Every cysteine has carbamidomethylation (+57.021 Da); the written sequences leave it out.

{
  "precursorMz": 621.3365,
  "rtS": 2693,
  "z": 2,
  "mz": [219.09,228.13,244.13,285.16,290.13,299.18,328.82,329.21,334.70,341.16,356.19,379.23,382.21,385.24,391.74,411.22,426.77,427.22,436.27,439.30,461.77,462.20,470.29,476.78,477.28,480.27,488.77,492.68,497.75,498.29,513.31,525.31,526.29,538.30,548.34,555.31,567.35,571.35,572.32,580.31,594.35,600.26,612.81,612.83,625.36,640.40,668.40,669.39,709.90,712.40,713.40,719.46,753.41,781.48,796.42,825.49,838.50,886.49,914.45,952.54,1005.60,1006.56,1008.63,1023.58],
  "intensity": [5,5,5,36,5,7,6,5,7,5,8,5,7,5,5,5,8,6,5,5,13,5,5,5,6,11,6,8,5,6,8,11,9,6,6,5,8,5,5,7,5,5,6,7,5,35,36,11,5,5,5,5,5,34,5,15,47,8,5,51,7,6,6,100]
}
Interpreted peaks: y3+ +AAE = 290.13, b5+ = 498.29, b6+ +G = 555.31, b7+ +L = 668.40, b8+ +L = 781.48, b9+ +G = 838.50, b10+ +N = 952.54, b11+ +A = 1023.58, b11-NH3+ = 1006.56, a7+ = 640.40, precursor-NH3++ = 612.83, int SVG = 244.13, int LGN = 285.16, int LGNA = 356.19, int PISVGL = 567.35
Proposed sequence: TPISVGLLGNAAE, almost certain
Molecular formula: C54H92N14O19
Calculated mass: 1240.6663 Da
Precursor error: -6.3 ppm
Intensity explained: 55%
Bond coverage: 7 of 12
Neutral mass: 1240.658 Da
Specificity: one end was not made by the enzyme

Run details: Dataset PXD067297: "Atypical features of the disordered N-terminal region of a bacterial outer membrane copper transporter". Material from Caulobacter vibrioides NA1000 was analysed. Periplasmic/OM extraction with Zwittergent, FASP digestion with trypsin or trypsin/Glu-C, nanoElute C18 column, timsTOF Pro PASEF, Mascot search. Conditions of this sample: strain: NA1000; medium: PYE. Protease: trypsin. Recorded on timsTOF Pro.